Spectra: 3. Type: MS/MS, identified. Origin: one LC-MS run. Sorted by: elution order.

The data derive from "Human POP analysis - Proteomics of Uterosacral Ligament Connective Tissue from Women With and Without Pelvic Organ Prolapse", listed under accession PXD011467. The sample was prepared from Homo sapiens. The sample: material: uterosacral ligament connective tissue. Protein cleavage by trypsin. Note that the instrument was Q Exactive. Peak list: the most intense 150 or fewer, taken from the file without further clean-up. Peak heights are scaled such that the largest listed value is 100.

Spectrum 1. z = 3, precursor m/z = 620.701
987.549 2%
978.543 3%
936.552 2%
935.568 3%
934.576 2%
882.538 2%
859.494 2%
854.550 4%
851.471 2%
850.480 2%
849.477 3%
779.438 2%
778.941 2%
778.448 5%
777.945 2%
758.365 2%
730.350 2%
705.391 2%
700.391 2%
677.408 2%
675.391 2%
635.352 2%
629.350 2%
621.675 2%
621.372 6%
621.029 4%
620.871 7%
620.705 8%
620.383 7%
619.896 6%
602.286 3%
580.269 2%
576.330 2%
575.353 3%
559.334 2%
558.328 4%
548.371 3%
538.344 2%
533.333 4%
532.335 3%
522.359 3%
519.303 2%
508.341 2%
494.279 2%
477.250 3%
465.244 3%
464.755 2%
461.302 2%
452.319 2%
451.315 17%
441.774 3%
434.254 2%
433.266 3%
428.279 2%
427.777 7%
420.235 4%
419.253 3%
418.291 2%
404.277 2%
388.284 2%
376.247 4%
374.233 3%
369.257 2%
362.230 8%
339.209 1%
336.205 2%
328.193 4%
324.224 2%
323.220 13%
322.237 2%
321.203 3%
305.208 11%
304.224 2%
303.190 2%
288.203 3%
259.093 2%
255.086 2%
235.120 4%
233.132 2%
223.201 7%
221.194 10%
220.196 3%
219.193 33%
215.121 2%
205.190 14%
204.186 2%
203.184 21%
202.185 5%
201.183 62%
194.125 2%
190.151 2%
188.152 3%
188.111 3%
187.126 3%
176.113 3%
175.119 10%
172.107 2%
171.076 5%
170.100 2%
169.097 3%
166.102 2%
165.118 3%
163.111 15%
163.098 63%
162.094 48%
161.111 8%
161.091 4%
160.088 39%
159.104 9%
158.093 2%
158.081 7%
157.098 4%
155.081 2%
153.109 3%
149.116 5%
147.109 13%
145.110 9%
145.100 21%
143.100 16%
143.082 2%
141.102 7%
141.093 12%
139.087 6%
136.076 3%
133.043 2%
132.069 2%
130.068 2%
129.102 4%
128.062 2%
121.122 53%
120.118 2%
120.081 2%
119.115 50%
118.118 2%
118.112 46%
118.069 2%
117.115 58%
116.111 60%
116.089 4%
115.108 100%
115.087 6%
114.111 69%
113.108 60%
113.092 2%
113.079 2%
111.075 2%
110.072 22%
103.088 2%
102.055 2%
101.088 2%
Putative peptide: (itraq8)-NRPPLPAGTNSK(itraq8), highly likely
Peak identities: 451.315 y1, 538.344 y2, 978.543 y7, 419.253 b1, 575.353 b2, 882.538 b5, 441.774 b5²⁺, 705.391 b11²⁺, 558.328 b2-NH3, 328.193 b3-NH3²⁺, 854.550 a5, 305.208 tag ion, 113.108 reporter ion, 114.111 reporter ion, 115.108 reporter ion, 116.111 reporter ion, 117.115 reporter ion, 118.112 reporter ion, 118.118 reporter ion, 119.115 reporter ion, 120.118 reporter ion, 121.122 reporter ion, 452.319 y1+i, 559.334 b2-NH3+i

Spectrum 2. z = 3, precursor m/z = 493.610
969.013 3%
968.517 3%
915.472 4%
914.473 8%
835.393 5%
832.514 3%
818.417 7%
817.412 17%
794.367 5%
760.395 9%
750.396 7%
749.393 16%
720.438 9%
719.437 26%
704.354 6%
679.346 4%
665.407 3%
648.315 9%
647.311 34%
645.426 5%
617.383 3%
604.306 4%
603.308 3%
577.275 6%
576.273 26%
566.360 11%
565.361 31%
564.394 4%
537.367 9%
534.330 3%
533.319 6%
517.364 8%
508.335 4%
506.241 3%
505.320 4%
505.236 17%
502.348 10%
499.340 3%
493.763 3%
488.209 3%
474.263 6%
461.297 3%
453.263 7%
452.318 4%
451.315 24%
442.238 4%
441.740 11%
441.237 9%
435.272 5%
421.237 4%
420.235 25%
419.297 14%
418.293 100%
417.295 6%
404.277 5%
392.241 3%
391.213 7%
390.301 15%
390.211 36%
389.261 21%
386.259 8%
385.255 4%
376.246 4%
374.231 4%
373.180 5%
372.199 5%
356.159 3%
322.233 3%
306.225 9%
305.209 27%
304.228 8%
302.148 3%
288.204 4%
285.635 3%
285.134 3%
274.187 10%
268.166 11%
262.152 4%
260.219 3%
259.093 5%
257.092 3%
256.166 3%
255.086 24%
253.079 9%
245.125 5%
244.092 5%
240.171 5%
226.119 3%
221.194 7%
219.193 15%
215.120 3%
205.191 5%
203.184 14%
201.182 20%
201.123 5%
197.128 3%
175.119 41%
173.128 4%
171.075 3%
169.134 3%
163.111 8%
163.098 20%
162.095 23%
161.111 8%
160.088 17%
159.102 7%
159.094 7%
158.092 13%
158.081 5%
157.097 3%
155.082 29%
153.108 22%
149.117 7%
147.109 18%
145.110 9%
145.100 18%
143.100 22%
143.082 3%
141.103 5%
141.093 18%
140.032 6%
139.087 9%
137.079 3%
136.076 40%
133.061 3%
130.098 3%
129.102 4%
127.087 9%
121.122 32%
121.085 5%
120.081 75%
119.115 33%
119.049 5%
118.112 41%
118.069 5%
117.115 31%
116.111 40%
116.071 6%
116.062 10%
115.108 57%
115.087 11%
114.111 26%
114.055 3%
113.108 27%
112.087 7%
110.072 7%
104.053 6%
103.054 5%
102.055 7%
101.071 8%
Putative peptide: (itraq8)-IFPGLAADQSR, almost certain
Peak identities: 175.119 y1, 262.152 y2, 390.211 y3, 505.236 y4, 576.273 y5, 647.311 y6, 760.395 y7, 817.412 y8, 914.473 y9, 418.293 b1, 565.361 b2, 719.437 b4, 832.514 b5, 158.092 y1-NH3, 245.125 y2-NH3, 372.199 y3-H2O, 373.180 y3-NH3, 488.209 y4-NH3, 390.301 a1, 537.367 a2, 256.166 int(LAA), 268.166 int(PGL), 302.148 int(FPG), 101.071 Q immonium, 112.087 R-NH3 immonium, 113.108 reporter ion, 114.111 reporter ion, 115.108 reporter ion, 116.111 reporter ion, 117.115 reporter ion, 118.112 reporter ion, 119.115 reporter ion, 121.122 reporter ion, 391.213 y3+i, 419.297 b1+i, 506.241 y4+i, 566.360 b2+i, 577.275 y5+i, 648.315 y6+i, 720.438 b4+i, 818.417 y8+i, 915.472 y9+i

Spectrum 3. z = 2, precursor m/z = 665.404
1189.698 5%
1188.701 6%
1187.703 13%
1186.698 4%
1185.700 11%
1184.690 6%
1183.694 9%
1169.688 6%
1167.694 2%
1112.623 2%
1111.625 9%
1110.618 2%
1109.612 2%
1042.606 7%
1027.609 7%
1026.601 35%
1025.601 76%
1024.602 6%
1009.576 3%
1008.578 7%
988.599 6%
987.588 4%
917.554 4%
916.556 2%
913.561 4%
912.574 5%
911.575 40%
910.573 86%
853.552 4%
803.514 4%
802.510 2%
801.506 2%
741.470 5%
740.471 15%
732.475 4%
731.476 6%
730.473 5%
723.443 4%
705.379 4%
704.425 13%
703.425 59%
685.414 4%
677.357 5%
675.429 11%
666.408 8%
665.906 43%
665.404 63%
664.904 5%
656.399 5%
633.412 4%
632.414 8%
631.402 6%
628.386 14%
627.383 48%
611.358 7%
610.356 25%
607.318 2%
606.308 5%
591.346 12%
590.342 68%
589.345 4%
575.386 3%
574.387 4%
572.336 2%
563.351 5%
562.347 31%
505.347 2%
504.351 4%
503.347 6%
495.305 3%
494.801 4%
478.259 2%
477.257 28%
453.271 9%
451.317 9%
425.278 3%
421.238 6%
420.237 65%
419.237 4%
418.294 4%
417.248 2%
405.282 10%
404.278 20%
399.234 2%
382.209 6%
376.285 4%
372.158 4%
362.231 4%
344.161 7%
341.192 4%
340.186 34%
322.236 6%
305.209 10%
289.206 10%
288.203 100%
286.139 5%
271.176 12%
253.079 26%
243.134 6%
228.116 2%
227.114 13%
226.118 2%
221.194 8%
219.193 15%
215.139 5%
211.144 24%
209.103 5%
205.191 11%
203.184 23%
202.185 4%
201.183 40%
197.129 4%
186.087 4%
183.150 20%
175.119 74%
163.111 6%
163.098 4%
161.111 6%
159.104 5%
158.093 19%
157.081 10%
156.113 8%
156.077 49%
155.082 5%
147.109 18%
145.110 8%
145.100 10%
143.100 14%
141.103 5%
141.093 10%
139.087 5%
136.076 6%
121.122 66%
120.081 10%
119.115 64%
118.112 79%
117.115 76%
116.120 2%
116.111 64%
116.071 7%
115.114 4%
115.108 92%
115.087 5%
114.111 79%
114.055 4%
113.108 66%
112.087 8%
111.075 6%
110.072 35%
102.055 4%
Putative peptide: (itraq8)-DGLIPLEIR, almost certain
Peak identities: 175.119 y1, 288.203 y2, 417.248 y3, 627.383 y5, 740.471 y6, 853.552 y7, 910.573 y8, 420.237 b1, 477.257 b2, 590.342 b3, 703.425 b4, 913.561 b6, 1042.606 b7, 158.093 y1-NH3, 271.176 y2-NH3, 399.234 y3-H2O, 610.356 y5-NH3, 723.443 y6-NH3, 572.336 b3-H2O, 685.414 b4-H2O, 1024.602 b7-H2O, 562.347 a3, 656.399 parent-H2O²⁺, 665.404 parent²⁺, 183.150 int(IP-CO), 211.144 int(IP), 215.139 int(LE-CO), 243.134 int(LE), 340.186 int(PLE), 453.271 int(IPLE), 102.055 E immonium, 112.087 R-NH3 immonium, 113.108 reporter ion, 114.111 reporter ion, 115.108 reporter ion, 115.114 reporter ion, 116.111 reporter ion, 116.120 reporter ion, 117.115 reporter ion, 118.112 reporter ion, 119.115 reporter ion, 121.122 reporter ion, 289.206 y2+i, 341.192 int(PLE)+i, 421.238 b1+i, 478.259 b2+i, 563.351 a3+i, 591.346 b3+i, 611.358 y5-NH3+i, 628.386 y5+i, 665.906 parent²⁺+i, 666.408 parent²⁺+2i, 704.425 b4+i, 741.470 y6+i, 911.575 y8+i, 912.574 y8+2i